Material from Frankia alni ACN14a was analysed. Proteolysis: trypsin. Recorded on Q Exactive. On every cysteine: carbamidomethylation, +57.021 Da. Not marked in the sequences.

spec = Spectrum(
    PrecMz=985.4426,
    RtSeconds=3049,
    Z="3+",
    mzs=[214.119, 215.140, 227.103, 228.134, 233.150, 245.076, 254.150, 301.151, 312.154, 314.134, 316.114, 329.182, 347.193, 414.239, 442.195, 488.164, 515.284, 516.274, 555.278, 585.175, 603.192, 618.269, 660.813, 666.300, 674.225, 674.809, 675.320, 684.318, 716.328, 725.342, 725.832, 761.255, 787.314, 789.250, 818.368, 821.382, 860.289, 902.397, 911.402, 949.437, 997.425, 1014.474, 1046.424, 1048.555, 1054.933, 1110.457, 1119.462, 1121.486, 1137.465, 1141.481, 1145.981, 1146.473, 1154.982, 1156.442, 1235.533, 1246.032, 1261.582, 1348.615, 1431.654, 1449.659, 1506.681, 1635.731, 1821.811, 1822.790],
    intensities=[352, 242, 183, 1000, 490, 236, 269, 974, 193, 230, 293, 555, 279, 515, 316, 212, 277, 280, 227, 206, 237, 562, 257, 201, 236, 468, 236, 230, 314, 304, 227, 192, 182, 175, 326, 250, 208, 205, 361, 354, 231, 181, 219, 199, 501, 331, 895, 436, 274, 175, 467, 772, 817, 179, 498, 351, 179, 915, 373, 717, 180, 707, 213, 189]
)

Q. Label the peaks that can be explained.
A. y(2) +LT at 233.15, y(3) +N at 347.19, b(3) +SPE at 314.13, b(5) +GA at 442.20, b(6) +I at 555.28, b(7) +E at 684.32, b(8) +H at 821.38, b(9) +Q at 949.44, b(11) +GD at 1121.49, b(12) +N at 1235.53, b(12)²⁺ at 618.27, b(13) +L at 1348.62, b(13)²⁺ at 674.81, b(14) +T at 1449.66, b(14)²⁺ at 725.34, b(15) +G at 1506.68, b(16) +E at 1635.73, b(16)²⁺ at 818.37, b(18) +GE at 1821.81, b(18)²⁺ at 911.40, b(20)²⁺ +GD at 997.43, b(21)²⁺ +D at 1054.93, b(22)²⁺ +E at 1119.46, b(23)²⁺ +A at 1154.98, y(2)-H2O at 215.14, y(3)-H2O at 329.18, y(5)-H2O at 515.28, y(5)-NH3 at 516.27, b(14)-H2O at 1431.65, b(14)-H2O²⁺ at 716.33, b(18)-H2O²⁺ at 902.40, b(21)-NH3²⁺ at 1046.42, b(22)-H2O²⁺ at 1110.46, b(23)-H2O²⁺ at 1145.98, b(23)-NH3²⁺ at 1146.47, b(25)-H2O²⁺ at 1246.03, int. VN at 214.12, int. PE at 227.10, int. NL at 228.13, int. DE at 245.08, int. SVN at 301.15, int. EGE at 316.11, int. ISVN at 414.24

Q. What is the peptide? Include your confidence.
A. SPEGAIEHQGDNLTGEGEGDDEAISVNLT
Confidence in the match: 99%

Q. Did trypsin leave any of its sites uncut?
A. Zero.